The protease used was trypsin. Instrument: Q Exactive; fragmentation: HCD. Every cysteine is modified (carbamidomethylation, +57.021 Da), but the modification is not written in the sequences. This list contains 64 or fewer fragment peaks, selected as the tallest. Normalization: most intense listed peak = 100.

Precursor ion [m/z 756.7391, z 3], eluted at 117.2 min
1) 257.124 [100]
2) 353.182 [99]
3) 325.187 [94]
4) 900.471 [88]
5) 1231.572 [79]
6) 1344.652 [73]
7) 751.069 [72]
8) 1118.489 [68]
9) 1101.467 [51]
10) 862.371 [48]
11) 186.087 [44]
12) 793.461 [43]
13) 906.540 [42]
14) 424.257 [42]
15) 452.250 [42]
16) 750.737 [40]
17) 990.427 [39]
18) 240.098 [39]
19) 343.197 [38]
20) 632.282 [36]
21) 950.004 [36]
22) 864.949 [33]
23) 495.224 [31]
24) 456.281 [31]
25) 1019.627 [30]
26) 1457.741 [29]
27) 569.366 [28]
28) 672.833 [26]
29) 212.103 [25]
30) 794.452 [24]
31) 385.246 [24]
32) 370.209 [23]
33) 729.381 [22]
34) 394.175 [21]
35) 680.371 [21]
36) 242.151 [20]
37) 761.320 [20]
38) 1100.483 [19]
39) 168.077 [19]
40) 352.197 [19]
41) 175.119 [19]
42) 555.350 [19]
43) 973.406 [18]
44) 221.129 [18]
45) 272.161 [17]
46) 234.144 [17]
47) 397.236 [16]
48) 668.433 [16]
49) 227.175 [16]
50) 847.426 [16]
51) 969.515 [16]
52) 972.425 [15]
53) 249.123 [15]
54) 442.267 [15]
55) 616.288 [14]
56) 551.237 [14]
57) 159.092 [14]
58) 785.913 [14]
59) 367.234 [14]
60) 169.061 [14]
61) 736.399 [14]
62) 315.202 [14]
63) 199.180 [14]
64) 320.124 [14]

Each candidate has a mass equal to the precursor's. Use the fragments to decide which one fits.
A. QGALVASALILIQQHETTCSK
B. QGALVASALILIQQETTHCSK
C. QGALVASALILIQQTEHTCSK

Candidate C, QGALVASALILIQQTEHTCSK. b and y ions matched to peaks: 19 for A, 19 for B and 21 for C.

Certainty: very strong
Annotation:
y2 +SK 234.144
y3 +C 394.175
y4 +T 495.224
y5 +H 632.282
y6 +E 761.320
y7 +T 862.371
y8 +Q 990.427
y9 +Q 1118.489
y10 +I 1231.572
y10²⁺ 616.288
y11 +L 1344.652
y11²⁺ 672.833
y12 +I 1457.741
y12²⁺ 729.381
y13²⁺ +L 785.913
y15²⁺ +SA 864.949
y16²⁺ +A 900.471
y17²⁺ +V 950.004
b2 +QG 186.087
b3 +A 257.124
b4 +L 370.209
y8-H2O 972.425
y8-NH3 973.406
y9-H2O 1100.483
y9-NH3 1101.467
y9-NH3²⁺ 551.237
b2-H2O 168.077
b2-NH3 169.061
b3-NH3 240.098
b4-H2O 352.197
b4-NH3 353.182
b5-NH3 452.250
b8-H2O 680.371
b9-H2O 793.461
b10-H2O 906.540
b11-H2O 1019.627
precursor-H2O³⁺ 750.737
precursor-NH3³⁺ 751.069
internal LI-CO 199.180
internal LI 227.175
internal IQ 242.151
internal SAL 272.161
internal ASAL 343.197
internal SALI 385.246